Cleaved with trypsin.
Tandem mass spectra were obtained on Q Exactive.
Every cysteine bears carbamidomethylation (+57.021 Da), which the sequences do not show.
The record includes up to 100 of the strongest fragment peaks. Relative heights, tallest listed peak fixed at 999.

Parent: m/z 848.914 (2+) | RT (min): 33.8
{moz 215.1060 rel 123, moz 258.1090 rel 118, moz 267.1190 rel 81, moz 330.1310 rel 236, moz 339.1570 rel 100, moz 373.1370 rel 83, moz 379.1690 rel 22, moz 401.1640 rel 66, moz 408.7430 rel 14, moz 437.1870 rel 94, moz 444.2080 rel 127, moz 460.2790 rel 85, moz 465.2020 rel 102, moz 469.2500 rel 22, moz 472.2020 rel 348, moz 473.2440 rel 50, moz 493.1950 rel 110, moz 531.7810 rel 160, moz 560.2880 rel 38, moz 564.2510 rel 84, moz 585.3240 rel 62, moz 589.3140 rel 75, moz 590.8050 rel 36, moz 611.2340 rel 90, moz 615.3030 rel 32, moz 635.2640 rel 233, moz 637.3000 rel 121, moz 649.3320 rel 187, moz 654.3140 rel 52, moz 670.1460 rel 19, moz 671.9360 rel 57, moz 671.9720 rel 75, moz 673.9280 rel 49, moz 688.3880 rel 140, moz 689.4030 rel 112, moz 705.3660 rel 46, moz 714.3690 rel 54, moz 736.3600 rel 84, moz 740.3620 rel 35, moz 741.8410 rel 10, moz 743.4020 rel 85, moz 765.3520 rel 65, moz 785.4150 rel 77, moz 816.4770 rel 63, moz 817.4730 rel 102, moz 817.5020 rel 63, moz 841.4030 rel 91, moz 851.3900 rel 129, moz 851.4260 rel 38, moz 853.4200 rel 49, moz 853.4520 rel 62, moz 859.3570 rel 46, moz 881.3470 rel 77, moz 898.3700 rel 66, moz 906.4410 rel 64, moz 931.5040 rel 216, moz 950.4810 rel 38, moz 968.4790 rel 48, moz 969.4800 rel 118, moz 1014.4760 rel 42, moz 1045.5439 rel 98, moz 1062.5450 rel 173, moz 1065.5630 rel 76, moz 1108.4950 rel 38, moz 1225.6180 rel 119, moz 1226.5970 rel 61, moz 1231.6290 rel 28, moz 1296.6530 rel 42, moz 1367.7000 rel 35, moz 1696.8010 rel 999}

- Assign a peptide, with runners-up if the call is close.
  DVDAAYMN(deam)KVELQ(deam)AK, 0.98

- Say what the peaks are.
  y4 at 460.28; y5 at 589.31; y6 at 688.39; y7 at 816.48; y7^2+ at 408.74; y8 at 931.50; y9 at 1062.55; y9^2+ at 531.78; y10 at 1225.62; y11 at 1296.65; y12 at 1367.70; b2 at 215.11; b3 at 330.13; b4 at 401.16; b5 at 472.20; b6 at 635.26; b8 at 881.35; b10 at 1108.50; y9-NH3 at 1045.54; a5 at 444.21; p at 1696.80; int DAA at 258.11; int AAYM at 437.19

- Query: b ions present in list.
  b2, b3, b4, b5, b6, b8 and b10.

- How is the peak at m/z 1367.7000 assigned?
  The signal at m/z 1367.7000 is annotated y12: the last 12 residues (AAYMNKVELQAK), charge 1+.